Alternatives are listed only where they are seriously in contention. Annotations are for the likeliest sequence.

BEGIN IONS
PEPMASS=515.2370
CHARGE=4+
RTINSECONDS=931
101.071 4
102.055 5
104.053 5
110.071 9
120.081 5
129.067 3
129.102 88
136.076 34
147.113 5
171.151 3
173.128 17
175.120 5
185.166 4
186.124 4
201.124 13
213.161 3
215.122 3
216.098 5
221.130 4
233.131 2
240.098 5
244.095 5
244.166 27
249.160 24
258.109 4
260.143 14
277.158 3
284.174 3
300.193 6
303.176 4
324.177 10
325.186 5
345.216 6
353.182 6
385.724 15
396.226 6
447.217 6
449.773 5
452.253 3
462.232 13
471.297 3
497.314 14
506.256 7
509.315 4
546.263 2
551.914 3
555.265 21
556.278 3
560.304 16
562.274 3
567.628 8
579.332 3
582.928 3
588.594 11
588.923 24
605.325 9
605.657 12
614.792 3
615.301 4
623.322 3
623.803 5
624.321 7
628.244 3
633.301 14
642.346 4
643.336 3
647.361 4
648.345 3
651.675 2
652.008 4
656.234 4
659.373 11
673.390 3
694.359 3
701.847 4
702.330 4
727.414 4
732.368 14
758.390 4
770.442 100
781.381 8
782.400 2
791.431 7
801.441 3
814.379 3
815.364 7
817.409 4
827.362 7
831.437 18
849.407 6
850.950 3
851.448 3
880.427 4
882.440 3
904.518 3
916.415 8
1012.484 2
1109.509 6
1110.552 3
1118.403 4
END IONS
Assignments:
ion	m/z
immonium Y	136.076
a2	249.160
y10^2	555.265
y4	462.232
y6^2	324.177
immonium H	110.071
y14^2	827.362
y8	849.407
y1	175.120
y11^2	623.803
immonium E	102.055
immonium Q	101.071
b2	277.158
y14^3	551.914
y11-H2O^2	614.792
y9	1012.484
y10-H2O^2	546.263
Proposed peptide: YIQDEYHPYSDGKSAER (99%)
PTMs: none | Calculated mass: 2056.9126 Da | Precursor error: +3.0 ppm | Matched intensity: 18% | Bond coverage: 9 of 16 | Residues the ladder does not order: Y1-I2, D4-Y6, S10-D11, G12-K13, S14-E16

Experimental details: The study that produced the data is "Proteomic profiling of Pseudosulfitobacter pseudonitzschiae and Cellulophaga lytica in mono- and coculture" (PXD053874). Species listed for the study: Cellulophaga lytica and Pseudosulfitobacter pseudonitzschiae. Experimental condition: material: cells from agar colonies; medium: RMAR agar (1.2% agar). Enzyme used for proteolysis: trypsin. The peptide ions were fragmented by HCD; the mass spectrometer was Orbitrap Exploris 480.